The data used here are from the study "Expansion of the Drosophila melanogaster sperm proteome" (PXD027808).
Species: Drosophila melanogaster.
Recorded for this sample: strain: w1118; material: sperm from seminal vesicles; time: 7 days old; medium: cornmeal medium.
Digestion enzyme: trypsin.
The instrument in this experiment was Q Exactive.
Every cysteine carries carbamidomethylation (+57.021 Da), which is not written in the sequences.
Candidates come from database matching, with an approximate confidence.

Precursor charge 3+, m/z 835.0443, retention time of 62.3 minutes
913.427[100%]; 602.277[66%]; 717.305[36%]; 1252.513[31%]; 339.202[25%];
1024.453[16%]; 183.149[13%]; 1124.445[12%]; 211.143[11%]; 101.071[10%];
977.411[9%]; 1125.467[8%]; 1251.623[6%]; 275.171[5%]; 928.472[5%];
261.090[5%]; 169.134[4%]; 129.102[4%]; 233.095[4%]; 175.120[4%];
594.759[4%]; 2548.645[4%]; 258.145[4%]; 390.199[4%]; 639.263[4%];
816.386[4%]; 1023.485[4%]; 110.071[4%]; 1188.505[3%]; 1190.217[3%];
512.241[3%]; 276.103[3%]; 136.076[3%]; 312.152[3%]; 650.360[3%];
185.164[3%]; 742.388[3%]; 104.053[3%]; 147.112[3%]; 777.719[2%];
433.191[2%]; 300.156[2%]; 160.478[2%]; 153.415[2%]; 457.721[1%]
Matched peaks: 147.112 = y1+ | 275.171 = y2+ | 390.199 = y3+ | 602.277 = y5+ | 816.386 = y7+ | 913.427 = y8+ | 1251.623 = y11+ | 261.090 = b2+ | 717.305 = b6+ | 977.411 = b8+ | 1124.445 = b9+ | 1252.513 = b10+ | 129.102 = y1-H2O+ | 258.145 = y2-NH3+ | 1023.485 = y9-H2O+ | 1024.453 = y9-NH3+ | 512.241 = y9-H2O++ | 233.095 = a2+ | 183.149 = int(PL-CO) | 211.143 = int(PL) | 276.103 = int(M[+15.9949]Q) | 339.202 = int(QPL) | 639.263 = int(PVDPDD) | 101.071 = Q immonium | 104.053 = M immonium | 110.071 = H immonium | 136.076 = Y immonium
Peptide: MEATHFPYM[+15.9949]QPLQPVDPDDQK [secure, 99%]
Mods: oxidation on M9 | Elemental formula: C110H163N27O36S2 | Calculated mass: 2502.1195 Da | Mass error: -3.4 ppm | Share of listed intensity explained: 87% | Bonds covered: 11 of 20 | Taxon: Drosophila melanogaster | Observed mass: 2502.111 Da | Residues the ladder does not order: M1-E2, A3-F6, P7-Y8, P11-Q13, V15-D16, P17-D18